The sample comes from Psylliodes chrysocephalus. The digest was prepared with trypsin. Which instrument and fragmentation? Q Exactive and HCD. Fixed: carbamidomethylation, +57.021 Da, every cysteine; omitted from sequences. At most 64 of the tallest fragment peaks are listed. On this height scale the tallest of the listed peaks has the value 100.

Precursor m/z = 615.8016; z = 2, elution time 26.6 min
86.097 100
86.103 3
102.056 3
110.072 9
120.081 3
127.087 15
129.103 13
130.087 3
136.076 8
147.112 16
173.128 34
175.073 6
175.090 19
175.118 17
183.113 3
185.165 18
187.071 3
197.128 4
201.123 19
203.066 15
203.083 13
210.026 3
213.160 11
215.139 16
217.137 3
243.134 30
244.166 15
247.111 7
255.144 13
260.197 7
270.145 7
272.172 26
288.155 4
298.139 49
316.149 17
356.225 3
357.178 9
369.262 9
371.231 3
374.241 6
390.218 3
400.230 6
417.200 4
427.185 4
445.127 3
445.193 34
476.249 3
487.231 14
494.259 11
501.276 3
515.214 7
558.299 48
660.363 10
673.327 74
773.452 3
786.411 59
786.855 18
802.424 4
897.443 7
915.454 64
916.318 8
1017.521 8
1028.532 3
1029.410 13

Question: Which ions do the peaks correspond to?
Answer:
imm L/I	86.097
y6+	673.327
y8+	915.454
y7+	786.411
b3-H2O+	298.139
y5+	558.299
b4+	445.193
SI-CO internal	173.128
IE internal	243.134
y2+	272.172
SI internal	201.123
b3+	316.149
y1+	175.118
IE-CO internal	215.139
b2+	203.066
y2-NH3+	255.144
y8-H2O+	897.443
y3+	400.230
a2+	175.073
a3+	288.155
b4-H2O+	427.185
a4+	417.200
y4+	501.276
y9+	1028.532
SI-H2O internal	183.113
imm E	102.056

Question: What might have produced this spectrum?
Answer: DSIEIDGTQPR
ID confidence: confident, 99%
Alternative assignments: -

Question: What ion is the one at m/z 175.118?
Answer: The peak at m/z 175.118 comes from y1+, that is, the last residue (R), charge 1+.